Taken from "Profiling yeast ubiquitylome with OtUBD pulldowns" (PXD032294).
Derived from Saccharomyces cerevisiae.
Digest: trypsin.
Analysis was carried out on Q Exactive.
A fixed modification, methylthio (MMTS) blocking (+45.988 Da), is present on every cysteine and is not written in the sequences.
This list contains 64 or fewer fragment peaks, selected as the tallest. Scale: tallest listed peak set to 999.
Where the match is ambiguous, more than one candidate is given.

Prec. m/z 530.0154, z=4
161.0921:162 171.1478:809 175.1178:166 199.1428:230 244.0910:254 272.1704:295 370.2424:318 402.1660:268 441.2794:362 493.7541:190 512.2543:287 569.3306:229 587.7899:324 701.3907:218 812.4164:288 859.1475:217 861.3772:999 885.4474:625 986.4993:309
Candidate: KQLAQDQMSTTGSNSAGHKK, probable
Calculated mass: 2116.0331 Da; Mass error: -0.3 ppm; Share of listed intensity explained: 44%; Backbone bonds with an ion: 7 of 19; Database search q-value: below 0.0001; Protein's organism: Saccharomyces cerevisiae; Precursor neutral mass: 2116.032 Da
Peak annotations:
161.0921 162 ?
171.1478 809 ?
175.1178 166 ?
199.1428 230 ?
244.0910 254 int QD
272.1704 295 ?
370.2424 318 b3
402.1660 268 ?
441.2794 362 b4
493.7541 190 y10 2+
512.2543 287 ?
569.3306 229 b5
587.7899 324 y12 2+
701.3907 218 ?
812.4164 288 b7
859.1475 217 ?
861.3772 999 ?
885.4474 625 y9
986.4993 309 y10